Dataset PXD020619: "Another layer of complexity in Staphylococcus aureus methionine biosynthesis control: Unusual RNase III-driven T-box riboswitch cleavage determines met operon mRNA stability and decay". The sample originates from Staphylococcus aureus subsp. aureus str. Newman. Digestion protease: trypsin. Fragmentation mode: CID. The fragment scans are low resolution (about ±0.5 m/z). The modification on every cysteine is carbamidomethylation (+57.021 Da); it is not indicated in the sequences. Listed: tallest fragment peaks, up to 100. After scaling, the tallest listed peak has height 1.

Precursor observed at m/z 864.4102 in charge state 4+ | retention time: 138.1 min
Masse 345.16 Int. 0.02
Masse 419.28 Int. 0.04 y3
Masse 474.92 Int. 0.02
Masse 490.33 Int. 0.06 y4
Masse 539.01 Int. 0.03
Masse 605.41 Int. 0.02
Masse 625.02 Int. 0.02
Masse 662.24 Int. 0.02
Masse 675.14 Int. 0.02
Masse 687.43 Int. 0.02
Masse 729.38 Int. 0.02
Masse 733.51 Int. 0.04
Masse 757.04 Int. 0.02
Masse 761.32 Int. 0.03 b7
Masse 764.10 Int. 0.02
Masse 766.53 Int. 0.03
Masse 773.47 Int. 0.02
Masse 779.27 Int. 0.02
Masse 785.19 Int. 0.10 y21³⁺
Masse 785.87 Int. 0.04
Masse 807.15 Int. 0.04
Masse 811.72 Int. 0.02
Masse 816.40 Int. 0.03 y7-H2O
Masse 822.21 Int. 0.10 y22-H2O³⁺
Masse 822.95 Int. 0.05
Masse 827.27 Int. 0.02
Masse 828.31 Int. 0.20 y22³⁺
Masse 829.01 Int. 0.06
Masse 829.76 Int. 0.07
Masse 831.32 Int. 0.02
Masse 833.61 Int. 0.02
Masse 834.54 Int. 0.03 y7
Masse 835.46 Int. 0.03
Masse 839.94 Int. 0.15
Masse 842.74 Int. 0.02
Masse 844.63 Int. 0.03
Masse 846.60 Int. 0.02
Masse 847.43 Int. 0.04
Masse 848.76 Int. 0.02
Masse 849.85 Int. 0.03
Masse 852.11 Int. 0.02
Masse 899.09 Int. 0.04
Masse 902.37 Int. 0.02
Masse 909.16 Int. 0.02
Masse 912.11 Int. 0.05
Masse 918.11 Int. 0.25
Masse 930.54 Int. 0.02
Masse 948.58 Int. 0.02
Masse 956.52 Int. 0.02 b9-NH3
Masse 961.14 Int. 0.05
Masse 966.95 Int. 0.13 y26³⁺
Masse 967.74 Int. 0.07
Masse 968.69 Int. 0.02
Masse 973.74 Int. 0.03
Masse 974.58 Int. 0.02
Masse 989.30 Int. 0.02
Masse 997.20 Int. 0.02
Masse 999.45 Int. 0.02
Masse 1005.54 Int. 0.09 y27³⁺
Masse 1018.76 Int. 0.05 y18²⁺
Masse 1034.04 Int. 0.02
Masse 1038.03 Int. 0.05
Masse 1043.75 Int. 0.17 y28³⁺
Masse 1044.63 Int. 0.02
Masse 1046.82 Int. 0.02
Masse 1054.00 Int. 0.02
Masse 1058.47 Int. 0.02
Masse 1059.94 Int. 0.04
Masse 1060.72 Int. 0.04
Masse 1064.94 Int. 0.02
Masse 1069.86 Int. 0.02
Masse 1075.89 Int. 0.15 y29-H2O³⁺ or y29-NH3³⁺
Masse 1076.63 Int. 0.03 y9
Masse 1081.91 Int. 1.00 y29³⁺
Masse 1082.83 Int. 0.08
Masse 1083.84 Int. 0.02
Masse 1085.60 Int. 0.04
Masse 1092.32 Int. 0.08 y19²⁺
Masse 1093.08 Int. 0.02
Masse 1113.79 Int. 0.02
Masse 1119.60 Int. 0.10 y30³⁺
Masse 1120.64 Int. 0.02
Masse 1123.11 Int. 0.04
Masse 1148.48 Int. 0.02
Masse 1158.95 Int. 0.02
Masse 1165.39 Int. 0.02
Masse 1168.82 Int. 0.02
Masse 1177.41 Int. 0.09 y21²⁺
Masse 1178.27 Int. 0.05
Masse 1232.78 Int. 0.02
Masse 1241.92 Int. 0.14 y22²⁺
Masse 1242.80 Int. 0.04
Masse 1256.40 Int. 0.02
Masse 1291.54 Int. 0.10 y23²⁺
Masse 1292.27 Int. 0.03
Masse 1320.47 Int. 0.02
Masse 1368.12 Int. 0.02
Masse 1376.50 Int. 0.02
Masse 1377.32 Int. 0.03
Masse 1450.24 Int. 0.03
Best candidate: VLNDDFGLVEGLM[+15.9949]TTIHAYTGDQNTQDAPHR[+10.0083] (0.99)
Elemental formula: C141[13C]6H226N38[15N]4O52S
Calculated mass: 3453.6135 Da
Explained intensity: 52%
Precursor neutral mass: 3453.612 Da
Order not shown by the fragments: F6-G7, G11-L12, T14-D22, Q23-N24, T25-D27, P29-R31